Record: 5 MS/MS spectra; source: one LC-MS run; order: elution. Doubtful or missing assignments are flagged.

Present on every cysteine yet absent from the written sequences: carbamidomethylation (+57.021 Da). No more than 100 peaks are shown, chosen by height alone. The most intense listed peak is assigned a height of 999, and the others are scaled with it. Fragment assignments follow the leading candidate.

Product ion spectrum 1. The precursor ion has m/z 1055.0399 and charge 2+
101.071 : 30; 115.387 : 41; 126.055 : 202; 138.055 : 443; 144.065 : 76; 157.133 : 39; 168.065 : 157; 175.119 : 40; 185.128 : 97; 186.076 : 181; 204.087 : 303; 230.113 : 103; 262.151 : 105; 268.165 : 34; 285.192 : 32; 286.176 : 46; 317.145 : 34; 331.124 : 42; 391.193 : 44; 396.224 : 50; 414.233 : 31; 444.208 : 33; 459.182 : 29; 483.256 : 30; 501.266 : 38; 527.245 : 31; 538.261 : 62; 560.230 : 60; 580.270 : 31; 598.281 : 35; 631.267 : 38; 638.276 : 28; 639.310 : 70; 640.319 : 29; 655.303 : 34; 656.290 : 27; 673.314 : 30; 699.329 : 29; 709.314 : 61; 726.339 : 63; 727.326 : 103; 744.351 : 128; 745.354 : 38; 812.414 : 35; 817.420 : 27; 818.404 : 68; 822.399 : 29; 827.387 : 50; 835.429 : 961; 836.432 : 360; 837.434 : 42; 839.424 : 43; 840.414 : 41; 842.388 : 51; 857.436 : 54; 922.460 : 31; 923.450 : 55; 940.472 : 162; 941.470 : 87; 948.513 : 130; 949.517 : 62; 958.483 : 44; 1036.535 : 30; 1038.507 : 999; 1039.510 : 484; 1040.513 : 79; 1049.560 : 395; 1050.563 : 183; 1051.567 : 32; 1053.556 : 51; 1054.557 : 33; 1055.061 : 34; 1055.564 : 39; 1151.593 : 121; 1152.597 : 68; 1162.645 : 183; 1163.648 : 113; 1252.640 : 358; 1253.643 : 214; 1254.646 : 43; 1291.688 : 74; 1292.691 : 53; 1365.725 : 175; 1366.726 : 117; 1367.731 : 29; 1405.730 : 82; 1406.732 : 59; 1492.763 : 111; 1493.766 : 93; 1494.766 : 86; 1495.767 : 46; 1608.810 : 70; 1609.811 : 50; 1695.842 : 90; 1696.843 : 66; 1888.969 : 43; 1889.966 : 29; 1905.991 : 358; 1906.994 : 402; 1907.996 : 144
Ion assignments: y1 +R (175.119) | y2 +S (262.151) | y3 +E (391.193) | y4 +F (538.261) | y5 +T (639.310) | y7 +PV (835.429) | y8 +I (948.513) | y9 +T (1049.560) | y10 +I (1162.645) | y11 +E (1291.688) | y12 +N (1405.730) | y13 +S (1492.763) | b2 +LA (185.128) | b3 +T (286.176) | b4 +Q (414.233) | b5 +S (501.266) | b7 +NE (744.351) | b8 +I (857.436) | b9 +T (958.483) | y7-H2O (817.420) | y7-NH3 (818.404) | b3-H2O (268.165) | b4-H2O (396.224) | b5-H2O (483.256) | b6-NH3 (598.281) | b7-H2O (726.339) | b7-NH3 (727.326) | b8-H2O (839.424) | b8-NH3 (840.414) | b9-H2O (940.472) | b11-NH3 (1151.593) | a2 (157.133) | ox HexNAc fragment (138.055) | ox HexNAc fragment (144.065) | ox HexNAc-2H2O (168.065) | ox HexNAc-H2O (186.076) | ox HexNAc (204.087) | Y0 (1905.991) | int(TQ) (230.113) | int(TQS) (317.145) | int(SNE) (331.124) | int(SNEI) (444.208) | int(QSNE) (459.182) | Imm-Q (101.071) | y5 iso1 (640.319) | b7 iso1 (745.354) | y7 iso1 (836.432) | y7 iso2 (837.434) | b9-H2O iso1 (941.470) | y8 iso1 (949.517) | y9 iso1 (1050.563) | y9 iso2 (1051.567) | b11-NH3 iso1 (1152.597) | y10 iso1 (1163.648) | y11 iso1 (1292.691) | y12 iso1 (1406.732) | y13 iso1 (1493.766) | y13 iso2 (1494.766) | y13 iso3 (1495.767) | Y0 iso1 (1906.994) | Y0 iso2 (1907.996)
Proposed peptide: LATQSNEITIPVTFESR, carrying O-linked sugar of composition HexNAc1 (+203.079 Da) at an undetermined site, 0.90
Precursor neutral mass: 2108.065 Da

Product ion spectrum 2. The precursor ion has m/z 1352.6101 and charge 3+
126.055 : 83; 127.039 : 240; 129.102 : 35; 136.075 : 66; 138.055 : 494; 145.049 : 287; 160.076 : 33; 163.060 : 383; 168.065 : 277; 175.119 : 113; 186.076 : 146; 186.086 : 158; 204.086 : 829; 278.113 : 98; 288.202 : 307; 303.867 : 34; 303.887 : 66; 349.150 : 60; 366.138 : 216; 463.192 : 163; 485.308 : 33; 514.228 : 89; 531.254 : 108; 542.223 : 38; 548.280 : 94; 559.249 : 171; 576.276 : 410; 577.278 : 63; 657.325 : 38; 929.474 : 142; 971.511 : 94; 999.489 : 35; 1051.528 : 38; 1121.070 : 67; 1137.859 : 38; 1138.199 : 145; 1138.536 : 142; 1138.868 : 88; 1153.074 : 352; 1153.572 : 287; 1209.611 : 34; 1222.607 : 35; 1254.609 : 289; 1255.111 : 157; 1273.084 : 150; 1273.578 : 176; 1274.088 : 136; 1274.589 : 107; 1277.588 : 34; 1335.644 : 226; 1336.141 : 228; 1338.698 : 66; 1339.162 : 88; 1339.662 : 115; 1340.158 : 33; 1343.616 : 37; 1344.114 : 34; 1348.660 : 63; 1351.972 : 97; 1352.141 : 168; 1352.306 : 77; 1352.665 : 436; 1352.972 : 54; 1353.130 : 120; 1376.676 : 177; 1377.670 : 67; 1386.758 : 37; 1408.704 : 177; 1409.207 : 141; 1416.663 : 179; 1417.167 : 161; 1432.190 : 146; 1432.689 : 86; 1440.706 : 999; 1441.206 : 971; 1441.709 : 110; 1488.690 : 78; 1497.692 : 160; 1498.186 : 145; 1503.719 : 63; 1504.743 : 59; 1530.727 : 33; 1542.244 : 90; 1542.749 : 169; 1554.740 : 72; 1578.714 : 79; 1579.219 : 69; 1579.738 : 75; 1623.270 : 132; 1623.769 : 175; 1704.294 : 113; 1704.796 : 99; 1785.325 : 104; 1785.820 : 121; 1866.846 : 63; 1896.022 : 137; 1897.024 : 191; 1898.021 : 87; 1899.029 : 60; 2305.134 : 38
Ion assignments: y1 +R (175.119) | y2 +L (288.202) | y19++ (1051.528) | b2 +AN (186.086) | b3 +Y (349.150) | b4 +N (463.192) | b5 +L (576.276) | b14 (1504.743) | b5-NH3 (559.249) | b9-NH3 (999.489) | a5 (548.280) | ox HexNAc fragment (138.055) | ox HexNAc-2H2O (168.065) | ox HexNAc-H2O (186.076) | ox HexNAc (204.086) | ox HexHexNAc (366.138) | Y0++ (1339.162) | Y1++ (1440.706) | Y2++ (1542.244) | Y3++ (1623.270) | Y4++ (1704.294) | Y5++ (1785.325) | int(NY) (278.113) | int(PIMVTD) (657.325) | Imm-Y (136.075) | b5 iso1 (577.278) | Y0++ iso1 (1339.662) | Y0++ iso2 (1340.158) | Y1++ iso1 (1441.206) | Y1++ iso2 (1441.709) | Y2++ iso1 (1542.749) | Y3++ iso1 (1623.769) | Y4++ iso1 (1704.796) | Y5++ iso1 (1785.820)
Proposed peptide: ANYNLPIMVTDSGKPPM(+15.99)TN(+1378.48)ITDLR, 0.90
Formula: C167H275N33O78S2
Bond coverage: 7 of 23
Precursor neutral mass: 4054.808 Da

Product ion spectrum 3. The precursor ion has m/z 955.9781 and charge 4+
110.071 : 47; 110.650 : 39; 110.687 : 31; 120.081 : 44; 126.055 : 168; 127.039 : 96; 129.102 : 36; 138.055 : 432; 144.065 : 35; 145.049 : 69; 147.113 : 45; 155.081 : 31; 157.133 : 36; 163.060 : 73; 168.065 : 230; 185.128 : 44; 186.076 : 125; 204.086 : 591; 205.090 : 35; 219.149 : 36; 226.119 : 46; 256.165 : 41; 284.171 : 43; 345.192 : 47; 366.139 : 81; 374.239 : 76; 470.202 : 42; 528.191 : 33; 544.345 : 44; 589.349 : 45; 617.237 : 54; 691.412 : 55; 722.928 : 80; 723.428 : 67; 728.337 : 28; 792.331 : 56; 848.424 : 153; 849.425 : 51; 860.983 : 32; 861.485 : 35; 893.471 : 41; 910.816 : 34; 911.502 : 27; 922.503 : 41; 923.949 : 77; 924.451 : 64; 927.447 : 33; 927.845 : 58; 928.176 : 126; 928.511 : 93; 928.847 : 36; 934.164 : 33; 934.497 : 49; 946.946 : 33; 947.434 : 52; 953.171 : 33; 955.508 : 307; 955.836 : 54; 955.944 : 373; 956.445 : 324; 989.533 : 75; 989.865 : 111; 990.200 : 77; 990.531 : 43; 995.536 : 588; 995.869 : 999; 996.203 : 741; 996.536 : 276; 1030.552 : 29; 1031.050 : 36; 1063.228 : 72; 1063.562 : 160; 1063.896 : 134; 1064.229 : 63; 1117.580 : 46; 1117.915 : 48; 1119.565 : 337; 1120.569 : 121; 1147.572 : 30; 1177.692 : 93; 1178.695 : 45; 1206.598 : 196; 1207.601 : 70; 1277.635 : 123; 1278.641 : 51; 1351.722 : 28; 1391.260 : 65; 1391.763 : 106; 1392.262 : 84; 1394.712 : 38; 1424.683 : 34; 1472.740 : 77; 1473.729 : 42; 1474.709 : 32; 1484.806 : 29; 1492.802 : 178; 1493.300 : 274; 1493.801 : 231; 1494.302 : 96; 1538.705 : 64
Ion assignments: y1 +K (147.113) | y2 +H (284.171) | y10 (1177.692) | y10++ (589.349) | y13++ +GPL (722.928) | y15++ +FE (860.983) | y16++ +T (911.502) | b2 +AL (185.128) | b3 +A (256.165) | y1-H2O (129.102) | b14-NH3 (1474.709) | a2 (157.133) | ox HexNAc fragment (138.055) | ox HexNAc fragment (144.065) | ox HexNAc-2H2O (168.065) | ox HexNAc-H2O (186.076) | ox HexNAc (204.086) | ox HexHexNAc (366.139) | ox Hex2HexNAc (528.191) | Y0+++ (927.845) | Y1+++ (995.536) | Y2+++ (1063.228) | Y0++ (1391.260) | Y1++ (1492.802) | int(GP) (155.081) | Imm-H (110.071) | Imm-F (120.081) | ox HexNAc iso1 (205.090) | y13++ iso1 (723.428) | y15++ iso1 (861.485) | Y0+++ iso1 (928.176) | Y0+++ iso2 (928.511) | Y0+++ iso3 (928.847) | Y1+++ iso1 (995.869) | Y1+++ iso2 (996.203) | Y1+++ iso3 (996.536) | Y2+++ iso1 (1063.562) | Y2+++ iso2 (1063.896) | Y2+++ iso3 (1064.229) | y10 iso1 (1178.695) | Y0++ iso1 (1391.763) | Y0++ iso2 (1392.262) | Y1++ iso1 (1493.300) | Y1++ iso2 (1493.801) | Y1++ iso3 (1494.302)
Proposed peptide: ALAYGEKNLTFEGPLPEKIELLAHK, glycosylated (about 1038 Da of glycan, composition uncertain), taking the precursor as the M+1 isotope peak, 0.90
Precursor neutral mass: 3819.883 Da

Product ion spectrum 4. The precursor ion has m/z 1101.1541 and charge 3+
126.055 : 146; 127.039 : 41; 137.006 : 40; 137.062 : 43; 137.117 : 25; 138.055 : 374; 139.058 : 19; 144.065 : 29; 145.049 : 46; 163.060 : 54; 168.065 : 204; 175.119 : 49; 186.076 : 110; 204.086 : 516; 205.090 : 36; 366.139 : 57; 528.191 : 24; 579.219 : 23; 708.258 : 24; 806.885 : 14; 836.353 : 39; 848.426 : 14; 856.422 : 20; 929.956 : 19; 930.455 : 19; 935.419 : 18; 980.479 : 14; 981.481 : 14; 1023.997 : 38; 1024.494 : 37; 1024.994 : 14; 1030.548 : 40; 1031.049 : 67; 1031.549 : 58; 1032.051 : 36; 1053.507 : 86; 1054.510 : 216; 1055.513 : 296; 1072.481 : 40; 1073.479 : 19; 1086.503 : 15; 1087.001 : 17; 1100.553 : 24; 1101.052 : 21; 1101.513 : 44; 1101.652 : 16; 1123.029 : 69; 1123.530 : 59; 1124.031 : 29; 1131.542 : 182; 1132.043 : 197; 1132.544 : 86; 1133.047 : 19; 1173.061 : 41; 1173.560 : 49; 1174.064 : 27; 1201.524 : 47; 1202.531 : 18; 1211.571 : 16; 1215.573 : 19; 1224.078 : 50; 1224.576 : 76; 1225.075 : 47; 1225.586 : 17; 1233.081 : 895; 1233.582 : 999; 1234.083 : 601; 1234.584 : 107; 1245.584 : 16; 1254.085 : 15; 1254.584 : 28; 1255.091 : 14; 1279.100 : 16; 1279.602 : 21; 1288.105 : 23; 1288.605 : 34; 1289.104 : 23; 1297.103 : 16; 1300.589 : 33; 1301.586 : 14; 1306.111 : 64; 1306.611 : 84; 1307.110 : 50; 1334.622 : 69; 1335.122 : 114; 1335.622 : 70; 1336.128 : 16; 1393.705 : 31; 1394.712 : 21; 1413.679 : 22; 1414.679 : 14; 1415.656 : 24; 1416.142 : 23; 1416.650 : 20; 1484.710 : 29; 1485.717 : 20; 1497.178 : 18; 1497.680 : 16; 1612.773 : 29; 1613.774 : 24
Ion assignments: y1 +R (175.119) | y4 +ECD (579.219) | y5 +E (708.258) | y6 +K (836.353) | y7 +V (935.419) | y8 +H (1072.481) | y9 +E (1201.524) | y10 +V (1300.589) | y11 +L (1413.679) | y12 +A (1484.710) | y13 +Q (1612.773) | y13++ (806.885) | y14++ +V (856.422) | y15++ +F (929.956) | y16++ +T (980.479) | y17++ +S (1023.997) | y2-NH3++ (137.062) | ox HexNAc fragment (138.055) | ox HexNAc fragment (144.065) | ox HexNAc-2H2O (168.065) | ox HexNAc-H2O (186.076) | ox HexNAc (204.086) | ox HexHexNAc (366.139) | ox Hex2HexNAc (528.191) | Y0++ (1131.542) | Y1++ (1233.081) | Y1+Fuc++ (1306.111) | Y2++ (1334.622) | Y3++ (1415.656) | ox HexNAc fragment iso1 (139.058) | ox HexNAc iso1 (205.090) | y15++ iso1 (930.455) | y17++ iso1 (1024.494) | y17++ iso2 (1024.994) | y8 iso1 (1073.479) | Y0++ iso1 (1132.043) | Y0++ iso2 (1132.544) | Y0++ iso3 (1133.047) | y9 iso1 (1202.531) | Y1++ iso1 (1233.582) | Y1++ iso2 (1234.083) | Y1++ iso3 (1234.584) | y10 iso1 (1301.586) | Y1+Fuc++ iso1 (1306.611) | Y1+Fuc++ iso2 (1307.110) | Y2++ iso1 (1335.122) | Y2++ iso2 (1335.622) | Y2++ iso3 (1336.128) | y11 iso1 (1414.679) | y12 iso1 (1485.717) | y13 iso1 (1613.774)
Proposed peptide: TN(+1038.38)STFVQALVEHVKEECDR isolated at M+1, 0.90
Formula: C135H218N30O63S
Bond coverage: 15 of 18
Precursor neutral mass: 3300.440 Da (M+1 peak)

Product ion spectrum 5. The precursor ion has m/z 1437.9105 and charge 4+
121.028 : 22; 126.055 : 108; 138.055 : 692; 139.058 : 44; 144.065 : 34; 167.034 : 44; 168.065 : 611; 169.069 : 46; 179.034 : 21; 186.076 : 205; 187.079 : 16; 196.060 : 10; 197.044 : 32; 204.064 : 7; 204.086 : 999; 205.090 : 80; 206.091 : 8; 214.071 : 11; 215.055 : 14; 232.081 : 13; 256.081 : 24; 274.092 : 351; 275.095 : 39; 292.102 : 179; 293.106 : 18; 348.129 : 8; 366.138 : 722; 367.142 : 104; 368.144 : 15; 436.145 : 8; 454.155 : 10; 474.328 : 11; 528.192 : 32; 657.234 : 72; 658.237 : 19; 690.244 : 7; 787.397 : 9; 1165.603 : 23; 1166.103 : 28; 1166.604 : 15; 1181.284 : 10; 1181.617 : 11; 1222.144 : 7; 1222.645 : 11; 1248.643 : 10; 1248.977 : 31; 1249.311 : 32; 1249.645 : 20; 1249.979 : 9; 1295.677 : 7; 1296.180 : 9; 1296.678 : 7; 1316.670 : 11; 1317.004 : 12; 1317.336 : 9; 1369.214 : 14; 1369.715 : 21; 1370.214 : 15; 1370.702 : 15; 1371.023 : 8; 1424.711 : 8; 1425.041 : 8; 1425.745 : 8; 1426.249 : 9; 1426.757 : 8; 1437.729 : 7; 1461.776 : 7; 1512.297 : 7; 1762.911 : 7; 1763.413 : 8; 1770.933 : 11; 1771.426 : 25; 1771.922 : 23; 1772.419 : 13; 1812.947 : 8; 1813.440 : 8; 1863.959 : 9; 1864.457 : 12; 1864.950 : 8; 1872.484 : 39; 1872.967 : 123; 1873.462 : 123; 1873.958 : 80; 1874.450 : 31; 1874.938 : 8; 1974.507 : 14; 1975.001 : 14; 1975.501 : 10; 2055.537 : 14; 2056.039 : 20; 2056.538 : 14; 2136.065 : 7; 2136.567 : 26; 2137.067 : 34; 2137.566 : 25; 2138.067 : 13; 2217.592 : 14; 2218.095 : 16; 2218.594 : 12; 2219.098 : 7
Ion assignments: none
Proposed peptide: none found
Precursor neutral mass: 5747.613 Da

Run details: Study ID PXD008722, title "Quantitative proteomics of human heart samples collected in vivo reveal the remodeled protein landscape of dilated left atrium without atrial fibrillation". This sample is of Homo sapiens origin. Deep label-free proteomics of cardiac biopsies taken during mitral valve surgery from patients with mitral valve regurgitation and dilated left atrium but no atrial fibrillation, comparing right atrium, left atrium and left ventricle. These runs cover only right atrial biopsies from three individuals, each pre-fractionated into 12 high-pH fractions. Sample details: material: right atrium biopsy; clinical group: mitral valve regurgitation; fraction: 4. Digestion: trypsin. Instrument used: Q Exactive. Fragmentation used: HCD.